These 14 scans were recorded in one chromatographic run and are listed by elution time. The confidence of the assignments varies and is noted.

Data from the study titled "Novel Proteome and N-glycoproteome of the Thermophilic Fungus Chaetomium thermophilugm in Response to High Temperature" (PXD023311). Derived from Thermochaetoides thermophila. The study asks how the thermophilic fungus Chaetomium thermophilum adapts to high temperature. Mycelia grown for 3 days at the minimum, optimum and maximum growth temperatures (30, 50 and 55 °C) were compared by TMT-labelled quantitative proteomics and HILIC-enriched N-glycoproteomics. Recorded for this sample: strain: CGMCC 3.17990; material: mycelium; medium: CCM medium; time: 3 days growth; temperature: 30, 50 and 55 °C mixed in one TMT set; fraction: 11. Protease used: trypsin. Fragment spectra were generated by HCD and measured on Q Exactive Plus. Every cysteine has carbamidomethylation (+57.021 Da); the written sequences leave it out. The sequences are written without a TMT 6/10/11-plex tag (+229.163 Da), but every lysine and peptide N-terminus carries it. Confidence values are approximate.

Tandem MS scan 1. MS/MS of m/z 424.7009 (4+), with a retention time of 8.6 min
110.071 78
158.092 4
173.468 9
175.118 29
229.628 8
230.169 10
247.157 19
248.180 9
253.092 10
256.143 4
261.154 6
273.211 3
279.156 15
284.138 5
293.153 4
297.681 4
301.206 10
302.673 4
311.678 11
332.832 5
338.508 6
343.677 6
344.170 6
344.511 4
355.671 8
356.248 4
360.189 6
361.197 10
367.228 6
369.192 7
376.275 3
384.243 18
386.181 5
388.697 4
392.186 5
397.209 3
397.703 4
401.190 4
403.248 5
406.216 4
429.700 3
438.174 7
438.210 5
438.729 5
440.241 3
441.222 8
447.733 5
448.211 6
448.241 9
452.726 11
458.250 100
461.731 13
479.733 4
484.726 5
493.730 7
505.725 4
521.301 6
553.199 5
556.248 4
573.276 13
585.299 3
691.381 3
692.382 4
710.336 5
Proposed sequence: AM(+15.99)HTN(+0.98)GQHDPWR 0.99
Interpreted peaks: 458.250 (y3+), 110.071 (imm(H)), 175.118 (y1+), 384.243 (b2-CH4SO+), 573.276 (y4+), 301.206 (b1+), 230.169 (cleaved tag), 361.197 (y2+), 253.092 (int HD), 448.241 (b2+), 355.671 (y5++), 229.628 (y3++), 441.222 (y3-NH3+), 493.730 (b7++), 438.174 (int N(+0.98)GQH), 344.170 (y2-NH3+), 521.301 (b3-CH4SO+), 448.211 (y7++), 343.677 (b4++), 710.336 (y5+), 284.138 (int PW), 392.186 (b5-H2O++), 484.726 (b7-H2O++), 256.143 (int PW-CO), 556.248 (y9++), 158.092 (y1-NH3+), 401.190 (b5++), 505.725 (y8++), 293.153 (b3++), 440.241 (y3-H2O+), 273.211 (a1+), 429.700 (b6++), 585.299 (b3+)

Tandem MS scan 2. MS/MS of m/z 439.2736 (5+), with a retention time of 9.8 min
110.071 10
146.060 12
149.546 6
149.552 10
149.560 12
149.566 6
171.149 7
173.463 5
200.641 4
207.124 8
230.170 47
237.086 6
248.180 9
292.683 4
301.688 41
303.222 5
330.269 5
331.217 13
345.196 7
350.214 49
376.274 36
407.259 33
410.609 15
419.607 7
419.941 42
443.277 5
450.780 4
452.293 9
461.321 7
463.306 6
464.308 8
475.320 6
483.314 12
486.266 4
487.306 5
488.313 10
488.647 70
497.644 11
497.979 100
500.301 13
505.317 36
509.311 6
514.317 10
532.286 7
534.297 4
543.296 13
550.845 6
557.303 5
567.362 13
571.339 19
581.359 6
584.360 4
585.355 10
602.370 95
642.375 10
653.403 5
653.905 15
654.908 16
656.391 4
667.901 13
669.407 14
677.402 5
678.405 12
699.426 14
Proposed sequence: TPDKKPHPPEK picked at isotope +2 0.99
Interpreted peaks: 497.979 (b7+++), 602.370 (y3+), 350.214 (y4++), 230.170 (cleaved tag), 419.941 (b5+++), 301.688 (y3++), 505.317 (y2+), 376.274 (y1+), 699.426 (y4+), 543.296 (b3+), 331.217 (b1+), 110.071 (imm(H)), 452.293 (b6+++), 487.306 (y2-H2O+), 303.222 (a1+), 584.360 (y3-H2O+), 292.683 (y3-H2O++), 450.780 (b4++)

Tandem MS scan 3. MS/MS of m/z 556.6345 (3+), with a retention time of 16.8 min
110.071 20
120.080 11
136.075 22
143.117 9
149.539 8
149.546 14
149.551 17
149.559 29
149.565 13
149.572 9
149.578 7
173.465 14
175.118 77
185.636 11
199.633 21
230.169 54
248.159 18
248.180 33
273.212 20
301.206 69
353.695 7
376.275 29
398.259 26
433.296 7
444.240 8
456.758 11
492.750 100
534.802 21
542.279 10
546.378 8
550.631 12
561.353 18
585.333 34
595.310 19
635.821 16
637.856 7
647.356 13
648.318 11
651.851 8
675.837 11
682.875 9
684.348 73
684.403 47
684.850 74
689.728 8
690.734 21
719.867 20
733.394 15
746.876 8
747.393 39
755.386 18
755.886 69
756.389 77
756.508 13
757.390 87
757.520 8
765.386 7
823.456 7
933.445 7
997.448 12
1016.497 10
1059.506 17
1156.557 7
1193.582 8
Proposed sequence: APPPPSADVPLAER with a sodium ion in place of a proton (+21.982 Da) (unlocalised) 0.40
Interpreted peaks: 175.118 (y1+), 684.850 (y13++ isotope), 684.348 (y13++), 301.206 (b1+), 230.169 (cleaved tag), 684.403 (y6+), 585.333 (y5+), 398.259 (b2+), 273.212 (a1+), 1059.506 (y10-NH3+), 635.821 (y12++), 550.631 (precursor-H2O+++), 675.837 (y13-NH3++), 1156.557 (y11-NH3+)

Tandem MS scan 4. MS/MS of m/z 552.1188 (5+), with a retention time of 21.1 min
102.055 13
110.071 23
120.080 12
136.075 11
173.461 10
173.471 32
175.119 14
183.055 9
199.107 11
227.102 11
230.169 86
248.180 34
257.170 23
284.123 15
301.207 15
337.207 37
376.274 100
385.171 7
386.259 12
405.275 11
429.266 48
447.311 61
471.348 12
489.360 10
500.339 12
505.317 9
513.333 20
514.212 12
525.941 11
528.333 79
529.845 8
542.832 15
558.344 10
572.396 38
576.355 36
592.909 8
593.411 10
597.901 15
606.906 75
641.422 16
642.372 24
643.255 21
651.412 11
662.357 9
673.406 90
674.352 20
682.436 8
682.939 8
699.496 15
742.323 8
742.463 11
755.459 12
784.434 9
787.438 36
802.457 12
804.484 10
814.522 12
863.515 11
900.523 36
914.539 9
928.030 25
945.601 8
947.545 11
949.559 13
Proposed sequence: AQVLTLKPGETEEVEPEAK picked at isotope +1 0.99
Interpreted peaks: 376.274 (y1+), 673.406 (y4+), 230.169 (cleaved tag), 528.333 (b3+), 606.906 (b7++), 447.311 (y2+), 429.266 (b2+), 572.396 (int TLK), 337.207 (y4++), 576.355 (y3+), 928.030 (b13++), 643.255 (int PGETEE), 641.422 (b4+), 301.207 (b1+), 284.123 (int PGE), 597.901 (b7-H2O++), 102.055 (imm(E)), 471.348 (int LK), 514.212 (int PGETE), 500.339 (a3+), 227.102 (int EP), 199.107 (int EP-CO), 863.515 (b12++), 742.463 (b5+), 558.344 (y3-H2O+), 784.434 (y5-H2O+), 385.171 (int PGET)

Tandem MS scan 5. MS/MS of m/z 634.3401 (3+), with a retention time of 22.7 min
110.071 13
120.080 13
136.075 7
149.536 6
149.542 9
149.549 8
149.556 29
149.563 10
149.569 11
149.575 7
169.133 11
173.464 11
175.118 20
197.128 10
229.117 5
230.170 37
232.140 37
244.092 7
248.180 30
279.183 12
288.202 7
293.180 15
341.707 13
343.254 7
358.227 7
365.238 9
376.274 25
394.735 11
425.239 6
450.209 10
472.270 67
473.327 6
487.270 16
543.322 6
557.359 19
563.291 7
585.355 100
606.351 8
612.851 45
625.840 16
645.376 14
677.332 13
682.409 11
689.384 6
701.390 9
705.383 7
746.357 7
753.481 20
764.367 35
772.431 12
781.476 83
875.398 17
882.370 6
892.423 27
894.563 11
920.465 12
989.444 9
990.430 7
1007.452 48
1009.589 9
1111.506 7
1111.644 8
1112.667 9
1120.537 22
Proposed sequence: QNLPVIDQSNLW(+31.99)GR 0.90
Interpreted peaks: 585.355 (b3+), 781.476 (b5+), 472.270 (b2+), 1007.452 (y8+), 230.170 (cleaved tag), 232.140 (y2+), 764.367 (y6+), 892.423 (y7+), 1120.537 (y9+), 175.118 (y1+), 753.481 (a5+), 557.359 (a3+), 875.398 (y7-NH3+), 677.332 (y5+), 169.133 (int PV-CO), 682.409 (b4+), 894.563 (b6+), 197.128 (int PV), 450.209 (y3+), 1009.589 (b7+), 989.444 (y8-H2O+), 990.430 (y8-NH3+), 563.291 (y4+), 358.227 (b1+), 746.357 (y6-H2O+), 244.092 (int DQ), 425.239 (int PVID), 229.117 (int ID)

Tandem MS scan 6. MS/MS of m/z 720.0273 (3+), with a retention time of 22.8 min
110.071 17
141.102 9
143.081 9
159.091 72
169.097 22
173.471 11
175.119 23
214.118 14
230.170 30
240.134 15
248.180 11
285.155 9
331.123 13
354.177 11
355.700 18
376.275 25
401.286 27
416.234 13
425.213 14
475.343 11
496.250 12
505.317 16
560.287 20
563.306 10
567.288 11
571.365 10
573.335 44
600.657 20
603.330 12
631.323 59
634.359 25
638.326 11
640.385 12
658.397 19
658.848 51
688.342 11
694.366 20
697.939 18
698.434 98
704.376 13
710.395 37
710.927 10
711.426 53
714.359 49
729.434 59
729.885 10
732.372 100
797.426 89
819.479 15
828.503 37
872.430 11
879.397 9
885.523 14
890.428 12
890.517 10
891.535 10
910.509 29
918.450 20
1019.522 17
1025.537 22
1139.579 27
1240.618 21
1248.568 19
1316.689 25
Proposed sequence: AN(+0.98)SGATWTNDISHGDLIR 0.98
Interpreted peaks: 732.372 (b6+), 797.426 (y7+), 159.091 (imm(W)), 631.323 (b5+), 714.359 (precursor-NH3+++), 573.335 (y5+), 710.395 (y6+), 230.170 (cleaved tag), 910.509 (y8+), 401.286 (y3+), 1139.579 (y10+), 175.119 (y1+), 1025.537 (y9+), 1240.618 (y11+), 918.450 (b7+), 560.287 (b4+), 1248.568 (b10+), 355.700 (y6++), 110.071 (imm(H)), 416.234 (b2+), 704.376 (a6+), 331.123 (int TND), 603.330 (a5+), 879.397 (b15++)

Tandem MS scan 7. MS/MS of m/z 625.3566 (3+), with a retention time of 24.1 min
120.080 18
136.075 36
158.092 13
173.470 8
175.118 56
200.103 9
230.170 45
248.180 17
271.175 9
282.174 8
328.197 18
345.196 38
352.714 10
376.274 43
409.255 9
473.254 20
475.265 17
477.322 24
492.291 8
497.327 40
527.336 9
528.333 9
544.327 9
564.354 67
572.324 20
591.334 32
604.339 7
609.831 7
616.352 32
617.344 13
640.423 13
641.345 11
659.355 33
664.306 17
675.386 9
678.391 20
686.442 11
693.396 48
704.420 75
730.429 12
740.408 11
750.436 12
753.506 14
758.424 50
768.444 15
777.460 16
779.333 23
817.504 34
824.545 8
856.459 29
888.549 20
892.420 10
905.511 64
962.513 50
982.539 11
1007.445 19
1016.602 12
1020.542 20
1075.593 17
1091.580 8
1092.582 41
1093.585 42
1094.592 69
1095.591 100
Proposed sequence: M(+15.99)TIILAQYESTK picked at isotope +2 0.99
Interpreted peaks: 704.420 (b4+), 564.354 (y3+), 693.396 (y4+), 230.170 (cleaved tag), 376.274 (y1+), 136.075 (imm(Y)), 817.504 (b5+), 591.334 (b3+), 856.459 (y5+), 477.322 (y2+), 888.549 (b6+), 753.506 (b5-CH4SO+), 640.423 (b4-CH4SO+), 1016.602 (b7+), 675.386 (y4-H2O+), 527.336 (b3-CH4SO+), 824.545 (b6-CH4SO+)

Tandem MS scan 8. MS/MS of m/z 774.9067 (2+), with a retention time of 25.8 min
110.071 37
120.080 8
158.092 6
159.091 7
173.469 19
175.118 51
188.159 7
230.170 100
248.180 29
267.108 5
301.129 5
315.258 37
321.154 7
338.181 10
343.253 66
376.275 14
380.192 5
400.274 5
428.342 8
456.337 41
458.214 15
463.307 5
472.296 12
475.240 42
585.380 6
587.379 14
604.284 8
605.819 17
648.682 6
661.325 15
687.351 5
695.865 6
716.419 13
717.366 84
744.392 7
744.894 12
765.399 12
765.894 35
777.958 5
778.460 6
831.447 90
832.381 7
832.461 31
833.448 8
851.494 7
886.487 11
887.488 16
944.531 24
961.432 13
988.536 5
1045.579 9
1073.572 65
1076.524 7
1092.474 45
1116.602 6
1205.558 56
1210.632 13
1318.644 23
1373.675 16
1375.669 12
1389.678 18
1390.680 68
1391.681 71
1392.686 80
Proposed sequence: LIMEDIEHYR picked at isotope +1 0.99
Interpreted peaks: 230.170 (cleaved tag), 831.447 (b5+), 717.366 (y5+), 343.253 (b1+), 1073.572 (b7+), 1205.558 (y9+), 175.118 (y1+), 1092.474 (y8+), 475.240 (y3+), 456.337 (b2+), 110.071 (imm(H)), 315.258 (a1+), 765.894 (precursor-NH3++), 944.531 (b6+), 605.819 (b8++), 458.214 (y3-NH3+), 587.379 (b3+), 961.432 (y7+), 1210.632 (b8+), 716.419 (b4+), 765.399 (precursor-H2O++), 338.181 (y2+), 1045.579 (a7+), 428.342 (a2+), 604.284 (y4+), 321.154 (y2-NH3+), 158.092 (y1-NH3+), 301.129 (int HY), 267.108 (int EH), 687.351 (b9++), 380.192 (int IEH)

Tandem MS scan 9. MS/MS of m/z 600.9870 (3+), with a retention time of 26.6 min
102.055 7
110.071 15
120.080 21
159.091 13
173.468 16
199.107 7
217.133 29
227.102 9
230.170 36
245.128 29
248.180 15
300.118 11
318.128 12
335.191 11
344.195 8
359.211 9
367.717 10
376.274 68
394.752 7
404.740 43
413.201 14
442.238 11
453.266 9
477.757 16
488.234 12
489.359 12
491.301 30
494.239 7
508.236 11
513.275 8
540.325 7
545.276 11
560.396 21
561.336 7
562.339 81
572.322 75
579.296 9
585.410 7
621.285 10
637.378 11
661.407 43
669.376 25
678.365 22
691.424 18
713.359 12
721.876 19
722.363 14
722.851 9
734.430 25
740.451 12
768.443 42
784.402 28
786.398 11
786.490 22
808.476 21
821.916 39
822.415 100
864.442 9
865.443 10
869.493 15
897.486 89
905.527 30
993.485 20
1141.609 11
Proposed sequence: no peptide assigned

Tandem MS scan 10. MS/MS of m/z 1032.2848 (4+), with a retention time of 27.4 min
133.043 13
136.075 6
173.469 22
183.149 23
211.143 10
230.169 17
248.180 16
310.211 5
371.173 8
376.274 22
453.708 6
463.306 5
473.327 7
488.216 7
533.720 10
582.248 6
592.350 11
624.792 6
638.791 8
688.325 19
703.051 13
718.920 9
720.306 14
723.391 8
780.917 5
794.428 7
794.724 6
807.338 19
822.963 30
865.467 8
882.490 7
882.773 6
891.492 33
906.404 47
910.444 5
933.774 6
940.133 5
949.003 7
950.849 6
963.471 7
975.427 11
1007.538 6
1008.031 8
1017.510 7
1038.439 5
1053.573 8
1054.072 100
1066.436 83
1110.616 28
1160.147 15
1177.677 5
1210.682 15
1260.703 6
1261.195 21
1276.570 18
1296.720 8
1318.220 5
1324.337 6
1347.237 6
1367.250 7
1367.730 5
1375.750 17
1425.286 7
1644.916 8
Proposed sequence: EMDDSVCPIVGTATTVLPLDHPQLEGKEEEK picked at isotope +1 0.99
Interpreted peaks: 1054.072 (y14++), 1066.436 (b7+), 906.404 (b6+), 891.492 (y11++), 822.963 (y10++), 1110.616 (y15++), 183.149 (int PI-CO), 376.274 (y1+), 1261.195 (y18++), 807.338 (b5+), 1276.570 (b9+), 230.169 (cleaved tag), 1375.750 (y21++), 1210.682 (y17++), 1160.147 (y16++), 720.306 (b4+), 133.043 (imm(C(cam))), 703.051 (y14+++), 211.143 (int PI), 1644.916 (y10+), 1296.720 (y19++), 371.173 (int CPI), 949.003 (y12++), 1425.286 (y22++), 882.490 (y11-H2O++), 1347.237 (y20++), 1038.439 (a7+), 310.211 (int PIV), 1177.677 (y6+)

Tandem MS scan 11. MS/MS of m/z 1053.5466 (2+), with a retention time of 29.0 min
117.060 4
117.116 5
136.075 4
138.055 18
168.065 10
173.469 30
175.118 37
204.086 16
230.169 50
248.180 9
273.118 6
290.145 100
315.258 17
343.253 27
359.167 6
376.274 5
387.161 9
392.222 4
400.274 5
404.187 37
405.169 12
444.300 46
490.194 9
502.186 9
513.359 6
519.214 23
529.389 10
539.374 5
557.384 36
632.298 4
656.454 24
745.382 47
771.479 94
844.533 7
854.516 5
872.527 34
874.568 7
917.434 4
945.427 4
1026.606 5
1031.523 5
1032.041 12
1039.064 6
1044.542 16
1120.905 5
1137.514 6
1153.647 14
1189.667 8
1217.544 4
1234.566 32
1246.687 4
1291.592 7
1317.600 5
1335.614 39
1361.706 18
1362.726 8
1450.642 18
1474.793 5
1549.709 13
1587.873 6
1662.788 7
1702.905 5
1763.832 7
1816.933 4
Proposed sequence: LTIVDTPGYGDLIN(+0.98)NDR 0.80; or LTIVDTPGYGDLINN(+0.98)DR 0.15
Same sequence; the site is what is uncertain.
Interpreted peaks for the first candidate: 290.145 (y2+), 771.479 (b5+), 230.169 (cleaved tag), 745.382 (y6+), 444.300 (b2+), 1335.614 (y12+), 404.187 (y3+), 175.118 (y1+), 557.384 (b3+), 872.527 (b6+), 1234.566 (y11+), 343.253 (b1+), 656.454 (b4+), 519.214 (y4+), 1361.706 (b11+), 1450.642 (y13+), 315.258 (a1+), 1044.542 (precursor-H2O++), 1549.709 (y14+), 529.389 (a3+), 502.186 (y4-NH3+), 387.161 (y3-NH3+), 490.194 (int PGYGD), 1189.667 (b9+), 1662.788 (y15+), 844.533 (a6+), 1763.832 (y16+), 273.118 (y2-NH3+), 1137.514 (y10+), 1587.873 (b13+), 854.516 (b6-H2O+), 539.374 (b3-H2O+), 1317.600 (y12-H2O+), 1702.905 (b14+), 1474.793 (b12+), 1026.606 (b8+), 1217.544 (y11-NH3+), 1816.933 (b15+), 136.075 (imm(Y)), 1246.687 (b10+), 632.298 (y5+), 917.434 (y8+)

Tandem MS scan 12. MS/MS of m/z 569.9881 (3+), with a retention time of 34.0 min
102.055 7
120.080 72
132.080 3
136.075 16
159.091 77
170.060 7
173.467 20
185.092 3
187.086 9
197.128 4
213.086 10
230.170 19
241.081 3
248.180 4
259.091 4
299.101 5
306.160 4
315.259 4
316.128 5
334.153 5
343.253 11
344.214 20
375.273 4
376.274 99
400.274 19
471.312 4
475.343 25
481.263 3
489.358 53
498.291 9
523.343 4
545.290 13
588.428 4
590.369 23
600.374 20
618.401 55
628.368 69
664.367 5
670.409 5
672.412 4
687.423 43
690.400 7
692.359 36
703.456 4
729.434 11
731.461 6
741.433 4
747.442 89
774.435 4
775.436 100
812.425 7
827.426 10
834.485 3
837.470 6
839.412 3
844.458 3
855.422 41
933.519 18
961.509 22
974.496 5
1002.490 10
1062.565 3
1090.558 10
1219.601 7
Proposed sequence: IGPMFWEEIK 0.99
Interpreted peaks: 775.436 (b5+), 376.274 (y1+), 747.442 (y4+), 159.091 (imm(W)), 120.080 (imm(F)), 628.368 (b4+), 618.401 (y3+), 489.358 (y2+), 961.509 (b6+), 600.374 (a4+), 230.170 (cleaved tag), 400.274 (b2+), 933.519 (y5+), 729.434 (y4-H2O+), 343.253 (b1+), 1090.558 (b7+), 102.055 (imm(E)), 1219.601 (b8+), 334.153 (int FW), 316.128 (int WE), 306.160 (int FW-CO), 315.259 (a1+), 259.091 (int EE), 1062.565 (a7+), 241.081 (int EE-H2O)

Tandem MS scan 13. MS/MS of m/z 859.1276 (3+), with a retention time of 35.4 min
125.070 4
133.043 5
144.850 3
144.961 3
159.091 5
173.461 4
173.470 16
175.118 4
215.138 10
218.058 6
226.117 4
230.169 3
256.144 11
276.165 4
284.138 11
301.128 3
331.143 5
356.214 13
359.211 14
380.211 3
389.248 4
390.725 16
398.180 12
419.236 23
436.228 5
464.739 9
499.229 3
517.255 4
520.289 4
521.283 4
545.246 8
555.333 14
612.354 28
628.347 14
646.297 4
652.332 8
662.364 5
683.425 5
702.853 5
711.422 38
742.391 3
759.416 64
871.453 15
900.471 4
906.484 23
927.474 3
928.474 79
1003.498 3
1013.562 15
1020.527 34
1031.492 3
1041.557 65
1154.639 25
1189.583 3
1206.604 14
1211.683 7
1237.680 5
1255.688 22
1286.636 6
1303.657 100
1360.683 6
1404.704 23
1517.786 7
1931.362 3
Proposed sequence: EPVGVCGLITP(+15.99)WNFPAAMITR picked at isotope +1 0.75; or EPVGVCGLITPW(+15.99)NFPAAMITR picked at isotope +1 0.15
Same sequence; the site is what is uncertain.
Interpreted peaks for the first candidate: 928.474 (b7+), 1041.557 (b8+), 759.416 (y7+), 711.422 (b5+), 1020.527 (y9+), 612.354 (b4+), 1154.639 (b9+), 906.484 (y8+), 1255.688 (b10+), 871.453 (b6+), 1013.562 (a8+), 359.211 (b1+), 555.333 (b3+), 1206.604 (y10+), 215.138 (int IT), 545.246 (int WNFP), 218.058 (int CG), 331.143 (int CGL), 683.425 (a5+), 1237.680 (b10-H2O+), 159.091 (imm(W)), 133.043 (imm(C(cam))), 662.364 (y6+), 520.289 (y4+), 389.248 (y3+), 175.118 (y1+), 276.165 (y2+), 301.128 (int WN), 230.169 (cleaved tag), 1189.583 (y10-NH3+), 742.391 (y7-NH3+), 380.211 (y7++), 1003.498 (y9-NH3+)

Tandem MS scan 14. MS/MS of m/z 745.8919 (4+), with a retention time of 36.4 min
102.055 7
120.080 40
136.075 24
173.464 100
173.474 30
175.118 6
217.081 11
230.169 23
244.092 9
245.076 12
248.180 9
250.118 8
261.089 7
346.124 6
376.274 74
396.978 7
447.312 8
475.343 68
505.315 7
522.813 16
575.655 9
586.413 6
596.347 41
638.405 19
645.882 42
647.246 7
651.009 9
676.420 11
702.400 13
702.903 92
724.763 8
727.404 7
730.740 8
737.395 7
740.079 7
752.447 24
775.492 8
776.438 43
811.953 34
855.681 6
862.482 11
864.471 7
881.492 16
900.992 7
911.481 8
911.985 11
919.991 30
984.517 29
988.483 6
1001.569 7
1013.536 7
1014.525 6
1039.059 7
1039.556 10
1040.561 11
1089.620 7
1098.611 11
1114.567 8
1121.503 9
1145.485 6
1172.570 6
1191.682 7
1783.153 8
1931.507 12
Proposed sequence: KWAEAFVNFATDEMENYVK picked at isotope +1 0.99
Interpreted peaks: 702.903 (b8++), 376.274 (y1+), 475.343 (y2+), 776.438 (b9++), 645.882 (b7++), 596.347 (b6++), 120.080 (imm(F)), 811.953 (b10++), 919.991 (b12++), 984.517 (b13++), 752.447 (y4+), 136.075 (imm(Y)), 230.169 (cleaved tag), 638.405 (y3+), 522.813 (b5++), 881.492 (y5+), 245.076 (int DE), 911.985 (b12-NH3++ isotope), 862.482 (b11++), 217.081 (int TD), 244.092 (int EN), 911.481 (b12-NH3++), 102.055 (imm(E)), 864.471 (y5-NH3+), 261.089 (int EM), 1191.682 (b6+), 346.124 (int TDE)